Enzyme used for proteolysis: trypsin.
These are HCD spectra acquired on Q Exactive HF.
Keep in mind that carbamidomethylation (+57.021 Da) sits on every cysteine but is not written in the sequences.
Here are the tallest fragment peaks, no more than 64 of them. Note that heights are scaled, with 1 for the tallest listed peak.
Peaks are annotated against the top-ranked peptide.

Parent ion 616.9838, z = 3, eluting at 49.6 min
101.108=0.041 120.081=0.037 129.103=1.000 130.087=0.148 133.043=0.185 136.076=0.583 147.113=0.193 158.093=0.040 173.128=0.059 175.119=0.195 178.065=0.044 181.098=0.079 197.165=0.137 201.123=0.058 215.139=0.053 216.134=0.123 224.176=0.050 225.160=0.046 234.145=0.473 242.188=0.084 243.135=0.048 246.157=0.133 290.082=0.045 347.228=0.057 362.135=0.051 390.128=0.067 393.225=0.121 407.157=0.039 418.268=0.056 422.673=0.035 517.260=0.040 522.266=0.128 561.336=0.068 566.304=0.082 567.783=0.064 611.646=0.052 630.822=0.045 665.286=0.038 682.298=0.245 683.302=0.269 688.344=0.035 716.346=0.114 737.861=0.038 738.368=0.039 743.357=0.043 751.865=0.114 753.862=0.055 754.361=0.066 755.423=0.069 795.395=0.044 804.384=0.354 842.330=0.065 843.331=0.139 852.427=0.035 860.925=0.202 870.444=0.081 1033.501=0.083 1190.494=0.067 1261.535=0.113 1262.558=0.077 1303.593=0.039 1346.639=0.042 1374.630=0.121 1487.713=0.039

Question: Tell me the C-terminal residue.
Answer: Lysine, symbol K.

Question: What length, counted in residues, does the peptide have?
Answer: The peptide is 16 residues long.

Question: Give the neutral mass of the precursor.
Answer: Mass (neutral) 1847.930 Da, computed as (m/z − 1.00728) × 3.

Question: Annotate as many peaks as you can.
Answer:
147.113: y1
234.145: y2
347.228: y3
418.268: y4
566.304: y10²⁺
630.822: y11²⁺
688.344: y12²⁺
753.862: y13²⁺
804.384: y14²⁺
860.925: y15²⁺
242.188: b2
716.346: b12²⁺
751.865: b13²⁺
129.103: y1-H2O
130.087: y1-NH3
216.134: y2-H2O
201.123: y4-NH3²⁺
224.176: b2-H2O
225.160: b2-NH3
743.357: b13-NH3²⁺
101.108: a1
754.361: y13²⁺+i

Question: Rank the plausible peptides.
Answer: KLTMDEIREEGEAISK
Conf.: almost certain
Not ruled out: none in contention

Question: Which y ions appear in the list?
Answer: y1, y2, y3, y4, y10, y11, y12, y13, y14 and y15.

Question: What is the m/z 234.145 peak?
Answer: For m/z 234.145, the assignment is y2: the last 2 residues (SK), charge 1+.

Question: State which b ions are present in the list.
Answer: b2, b12 and b13.

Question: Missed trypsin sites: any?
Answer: 2 (after K1 and R8).